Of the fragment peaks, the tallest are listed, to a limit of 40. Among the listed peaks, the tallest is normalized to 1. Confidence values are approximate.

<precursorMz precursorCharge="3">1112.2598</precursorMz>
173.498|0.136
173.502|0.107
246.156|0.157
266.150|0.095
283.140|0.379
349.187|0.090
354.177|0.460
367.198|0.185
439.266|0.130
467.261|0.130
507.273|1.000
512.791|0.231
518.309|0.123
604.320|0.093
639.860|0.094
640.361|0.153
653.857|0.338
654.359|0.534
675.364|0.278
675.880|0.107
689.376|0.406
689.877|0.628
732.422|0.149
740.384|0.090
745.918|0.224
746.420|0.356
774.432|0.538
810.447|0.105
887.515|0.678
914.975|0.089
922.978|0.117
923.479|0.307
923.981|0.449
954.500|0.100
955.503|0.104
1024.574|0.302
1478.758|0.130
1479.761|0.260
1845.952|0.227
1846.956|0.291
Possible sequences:
1. [+304.2071]-SDPAVLHPGQALPPATPGLQESGPPLQEAR (90%)
Mods: a TMTpro tag on the N-terminus
Theoretical neutral mass: 3333.7642 Da
Error: -2.0 ppm
Explained intensity: 74%
Cleavages seen: 13 of 29
Measured neutral mass: 3333.758 Da
Stretches of unproven order: S1-D2, P8-Q10, P13-T16, P17-E21, S22-G23, P24-E28, A29-R30
Fragment annotation: 246.156 is y2 | 266.150 is int(PPA) | 283.140 is int(PGQ) | 354.177 is int(PGQA) | 367.198 is int(PPAT) | 467.261 is int(PGQAL) | 507.273 is b2 | 512.791 is b7 2+ | 518.309 is int(PAVLH) | 604.320 is b3 | 653.857 is b10 2+ | 654.359 is b10 2+ 13C | 675.364 is b4 | 689.376 is b11 2+ | 689.877 is b11 2+ 13C | 745.918 is b12 2+ | 746.420 is b12 2+ 13C | 774.432 is b5 | 810.447 is y7 | 887.515 is b6 | 922.978 is y18 2+ | 954.500 is y9 | 955.503 is y9 13C | 1024.574 is b7 | 1478.758 is y14

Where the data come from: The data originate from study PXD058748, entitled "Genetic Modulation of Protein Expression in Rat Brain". Species of origin: Rattus norvegicus. Sample details: material: whole brain. Enzyme: trypsin. MS instrument: Orbitrap Fusion | fragmentation: HCD.